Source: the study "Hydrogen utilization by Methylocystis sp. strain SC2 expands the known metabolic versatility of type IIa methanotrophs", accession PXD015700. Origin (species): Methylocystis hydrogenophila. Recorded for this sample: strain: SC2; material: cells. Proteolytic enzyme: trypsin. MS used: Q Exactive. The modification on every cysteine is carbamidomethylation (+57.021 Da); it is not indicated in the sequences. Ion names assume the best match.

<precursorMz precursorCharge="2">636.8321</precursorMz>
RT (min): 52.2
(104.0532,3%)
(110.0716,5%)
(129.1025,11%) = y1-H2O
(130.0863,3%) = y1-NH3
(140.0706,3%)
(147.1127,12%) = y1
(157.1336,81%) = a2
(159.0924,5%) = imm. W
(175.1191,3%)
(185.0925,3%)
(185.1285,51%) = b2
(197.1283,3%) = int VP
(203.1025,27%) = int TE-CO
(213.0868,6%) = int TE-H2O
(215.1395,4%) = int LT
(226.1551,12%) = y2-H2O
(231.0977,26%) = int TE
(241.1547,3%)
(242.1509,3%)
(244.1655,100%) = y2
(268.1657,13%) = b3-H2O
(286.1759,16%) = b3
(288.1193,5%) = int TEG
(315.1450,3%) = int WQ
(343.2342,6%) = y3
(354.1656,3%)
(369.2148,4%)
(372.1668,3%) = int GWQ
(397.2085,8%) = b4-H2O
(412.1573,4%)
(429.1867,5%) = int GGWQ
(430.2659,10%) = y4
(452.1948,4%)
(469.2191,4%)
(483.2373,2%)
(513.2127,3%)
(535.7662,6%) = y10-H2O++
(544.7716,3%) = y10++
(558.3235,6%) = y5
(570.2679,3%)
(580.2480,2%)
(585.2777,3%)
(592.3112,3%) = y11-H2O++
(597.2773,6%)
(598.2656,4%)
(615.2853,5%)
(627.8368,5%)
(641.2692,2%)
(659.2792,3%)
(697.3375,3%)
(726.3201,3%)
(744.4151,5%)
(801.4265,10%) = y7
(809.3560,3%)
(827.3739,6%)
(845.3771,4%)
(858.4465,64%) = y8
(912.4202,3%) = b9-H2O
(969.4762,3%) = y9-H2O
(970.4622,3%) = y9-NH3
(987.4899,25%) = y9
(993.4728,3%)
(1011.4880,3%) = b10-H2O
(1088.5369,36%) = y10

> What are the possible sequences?
1. ALTEGGWQSVPK (confidence 99%)

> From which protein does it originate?
Electron transfer flavoprotein-ubiquinone oxidoreductase (etf, A0A9W6LRL7, Methylocystis echinoides), residues 308 to 319 (shared; other genes: 2).

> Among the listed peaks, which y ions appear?
y1, y2, y3, y4, y5, y7, y8, y9 and y10.

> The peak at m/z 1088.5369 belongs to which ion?
The identity of the m/z 1088.5369 peak is y10: the last 10 residues (TEGGWQSVPK), charge 1+.